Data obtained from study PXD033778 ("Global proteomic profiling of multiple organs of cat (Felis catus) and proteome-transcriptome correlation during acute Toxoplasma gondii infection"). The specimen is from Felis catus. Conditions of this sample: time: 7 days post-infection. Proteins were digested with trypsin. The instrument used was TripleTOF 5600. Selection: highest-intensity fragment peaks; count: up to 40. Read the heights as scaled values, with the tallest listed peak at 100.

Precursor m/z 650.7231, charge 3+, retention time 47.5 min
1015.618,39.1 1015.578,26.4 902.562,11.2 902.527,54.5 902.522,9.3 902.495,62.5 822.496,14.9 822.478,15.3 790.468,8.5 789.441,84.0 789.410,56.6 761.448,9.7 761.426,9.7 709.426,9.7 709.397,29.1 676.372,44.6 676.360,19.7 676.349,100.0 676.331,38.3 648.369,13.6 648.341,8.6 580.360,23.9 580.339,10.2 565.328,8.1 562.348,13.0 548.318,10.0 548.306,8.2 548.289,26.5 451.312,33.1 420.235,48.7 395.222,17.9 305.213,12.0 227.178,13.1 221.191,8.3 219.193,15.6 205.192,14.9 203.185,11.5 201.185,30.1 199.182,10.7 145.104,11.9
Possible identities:
- [+304.2054]-DQQILLLLEEK[+304.2054]	0.99
PTMs: an iTRAQ 8-plex tag on the N-terminus and an iTRAQ 8-plex tag on K11 | Precursor error: -9.4 ppm | Bond coverage: 10 of 10 | Source protein: A-kinase anchoring protein 13 (AKAP13, A0ABI7ZL75) | Position in protein: 2355-2365 | Taxon: Felis catus | Observed mass: 1949.147 Da
Matched peaks: 451.31 is y1; 580.36 is y2; 709.40 is y3; 822.50 is y4; 420.24 is b1; 548.31 is b2; 676.36 is b3; 789.44 is b4; 902.53 is b5; 1015.62 is b6; 562.35 is y2-H2O; 648.37 is a3; 761.45 is a4; 305.21 is cleaved tag